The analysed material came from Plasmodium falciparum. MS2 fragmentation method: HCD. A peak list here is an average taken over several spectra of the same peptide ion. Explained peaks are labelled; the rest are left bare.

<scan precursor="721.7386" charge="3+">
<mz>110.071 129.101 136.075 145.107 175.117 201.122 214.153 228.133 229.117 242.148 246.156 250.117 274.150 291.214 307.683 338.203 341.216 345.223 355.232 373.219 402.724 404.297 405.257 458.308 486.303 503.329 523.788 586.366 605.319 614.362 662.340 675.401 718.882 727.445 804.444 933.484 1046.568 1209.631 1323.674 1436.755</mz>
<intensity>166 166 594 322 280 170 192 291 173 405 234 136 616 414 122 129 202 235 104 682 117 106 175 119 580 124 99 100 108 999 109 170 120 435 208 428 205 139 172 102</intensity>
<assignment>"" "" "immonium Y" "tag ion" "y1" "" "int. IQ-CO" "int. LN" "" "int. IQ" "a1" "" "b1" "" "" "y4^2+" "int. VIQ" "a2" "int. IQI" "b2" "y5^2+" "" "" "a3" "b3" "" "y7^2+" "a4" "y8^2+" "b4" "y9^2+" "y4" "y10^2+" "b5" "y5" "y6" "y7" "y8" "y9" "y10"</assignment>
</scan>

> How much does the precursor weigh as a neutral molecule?
Using (m/z − 1.00728) × 3, the mass is 2162.194 Da.

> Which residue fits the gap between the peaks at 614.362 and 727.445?
The separation is 113.083, consistent with leucine or isoleucine (L/I) at residue mass 113.084.

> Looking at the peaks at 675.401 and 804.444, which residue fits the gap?
Measured gap 129.043 versus residue mass 129.043: a match to glutamate (E).

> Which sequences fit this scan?
[+144.1021]-EVIQILNYIEENNK[+144.1021]R
ID confidence: 99%